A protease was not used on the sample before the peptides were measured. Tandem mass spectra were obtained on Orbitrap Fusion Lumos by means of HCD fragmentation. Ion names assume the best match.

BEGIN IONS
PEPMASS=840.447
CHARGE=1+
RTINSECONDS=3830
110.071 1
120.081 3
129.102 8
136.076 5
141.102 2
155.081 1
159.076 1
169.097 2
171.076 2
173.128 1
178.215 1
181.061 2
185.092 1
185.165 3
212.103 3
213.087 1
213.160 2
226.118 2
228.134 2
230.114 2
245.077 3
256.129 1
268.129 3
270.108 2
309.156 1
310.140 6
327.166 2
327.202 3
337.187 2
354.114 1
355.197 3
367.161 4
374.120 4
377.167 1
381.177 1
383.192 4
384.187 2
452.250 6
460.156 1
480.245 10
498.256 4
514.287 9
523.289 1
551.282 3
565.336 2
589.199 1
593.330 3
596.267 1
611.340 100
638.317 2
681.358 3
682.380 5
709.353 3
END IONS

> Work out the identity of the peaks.
514.287 (y5), 611.340 (y6 +P), 682.380 (y7 +A), 159.076 (b2 +SA), 230.114 (b3 +A), 327.166 (b4 +P), 596.267 (b7 +PDG), 709.353 (b8 +L), 593.330 (y6-18), 309.156 (b4-18), 681.358 (a8), 141.102 (int AP-28), 169.097 (int AP), 185.092 (int PD-28), 213.087 (int PD), 270.108 (int PDG), 310.140 (int PPD), 337.187 (int AAPP), 367.161 (int PPDG), 381.177 (int APPD), 383.192 (int PDGL), 480.245 (int PPDGL)

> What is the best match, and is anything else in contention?
SAAPPDGLL, good

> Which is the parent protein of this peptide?
Transcription factor JunD (JUND, P17535), residues 80 to 88.

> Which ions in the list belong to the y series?
y5, y6 and y7.